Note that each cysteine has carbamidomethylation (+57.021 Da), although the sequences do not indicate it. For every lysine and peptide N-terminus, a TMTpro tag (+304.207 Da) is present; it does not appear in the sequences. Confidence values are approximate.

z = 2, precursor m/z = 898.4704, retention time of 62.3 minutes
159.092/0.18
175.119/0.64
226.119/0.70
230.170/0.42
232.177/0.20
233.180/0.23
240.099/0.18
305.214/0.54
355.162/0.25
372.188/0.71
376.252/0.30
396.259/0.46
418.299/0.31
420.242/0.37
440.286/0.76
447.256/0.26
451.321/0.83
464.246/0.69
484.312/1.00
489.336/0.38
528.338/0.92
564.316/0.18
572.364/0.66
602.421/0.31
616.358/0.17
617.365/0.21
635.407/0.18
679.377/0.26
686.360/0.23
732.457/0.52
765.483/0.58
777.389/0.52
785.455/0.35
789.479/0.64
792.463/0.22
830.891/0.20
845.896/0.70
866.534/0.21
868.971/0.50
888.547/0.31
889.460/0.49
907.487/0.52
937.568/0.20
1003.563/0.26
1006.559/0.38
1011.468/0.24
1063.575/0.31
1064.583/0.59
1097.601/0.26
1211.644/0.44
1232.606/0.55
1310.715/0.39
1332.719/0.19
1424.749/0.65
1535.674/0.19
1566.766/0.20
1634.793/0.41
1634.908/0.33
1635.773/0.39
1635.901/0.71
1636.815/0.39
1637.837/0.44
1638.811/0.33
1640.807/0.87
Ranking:
- LALYTACGGVNPQQ, firm
Modified residues: only the fixed ones; Formula: C72[13C]7H127N19[15N]2O24S; Monoisotopic mass: 1794.9259 Da; Mass error: +0.2 ppm; Share of listed intensity explained: 21%; Measured neutral mass: 1794.926 Da; Termini: one end was not made by the enzyme; Order not fixed by the main ion series: P12-Q14
Interpreted peaks: tag ion at 305.214, y3-NH3 at 355.162, y3 at 372.188, b1 at 418.299, b2 at 489.336, b3 at 602.421, b4 at 765.483, b5 at 866.534, prec-H2O(2+) at 889.460, b6 at 937.568, b7 at 1097.601, b9 at 1211.644, b10 at 1310.715, b11 at 1424.749

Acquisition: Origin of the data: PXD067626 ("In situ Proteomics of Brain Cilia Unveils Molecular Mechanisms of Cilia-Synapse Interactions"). This sample is of Mus musculus origin. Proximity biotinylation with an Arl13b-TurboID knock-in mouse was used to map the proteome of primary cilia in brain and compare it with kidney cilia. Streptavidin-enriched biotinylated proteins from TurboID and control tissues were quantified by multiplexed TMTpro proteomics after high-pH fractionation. Enzyme: trypsin. The data were collected using HCD fragmentation.